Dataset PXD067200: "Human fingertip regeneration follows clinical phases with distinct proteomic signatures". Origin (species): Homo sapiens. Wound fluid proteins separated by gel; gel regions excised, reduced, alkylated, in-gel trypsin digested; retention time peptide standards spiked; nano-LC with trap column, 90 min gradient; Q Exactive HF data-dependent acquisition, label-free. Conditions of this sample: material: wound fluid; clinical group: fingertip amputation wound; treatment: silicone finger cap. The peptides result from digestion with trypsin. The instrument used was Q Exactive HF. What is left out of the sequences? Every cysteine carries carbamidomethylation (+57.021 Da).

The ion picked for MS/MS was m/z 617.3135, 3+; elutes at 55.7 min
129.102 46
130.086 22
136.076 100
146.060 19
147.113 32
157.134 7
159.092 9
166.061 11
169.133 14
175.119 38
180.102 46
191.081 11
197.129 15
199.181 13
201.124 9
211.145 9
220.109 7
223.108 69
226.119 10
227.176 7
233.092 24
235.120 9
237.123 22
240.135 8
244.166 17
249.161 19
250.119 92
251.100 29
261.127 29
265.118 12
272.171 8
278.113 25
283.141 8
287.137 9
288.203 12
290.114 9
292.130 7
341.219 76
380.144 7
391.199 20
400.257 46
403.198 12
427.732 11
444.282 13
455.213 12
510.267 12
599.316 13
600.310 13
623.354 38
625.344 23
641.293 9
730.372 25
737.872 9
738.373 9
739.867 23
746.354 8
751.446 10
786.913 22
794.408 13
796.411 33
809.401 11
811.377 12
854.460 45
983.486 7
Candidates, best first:
- NYLAW(diox)YQQKPGQPPK	0.80
- something else	0.20
Measured neutral mass: 1848.919 Da
Ions assigned: imm(Y) at 136.08; a2 at 250.12; y3 at 341.22; y1-H2O at 129.10; y6 at 623.35; y1 at 147.11; b2 at 278.11; y12²⁺ at 730.37; y1-NH3 at 130.09; y13²⁺ at 786.91; b3 at 391.20; y2 at 244.17; internal LAW(diox) at 403.20; y7 at 751.45; imm(W) at 159.09; internal PGQ at 283.14; b12-H2O²⁺ at 746.35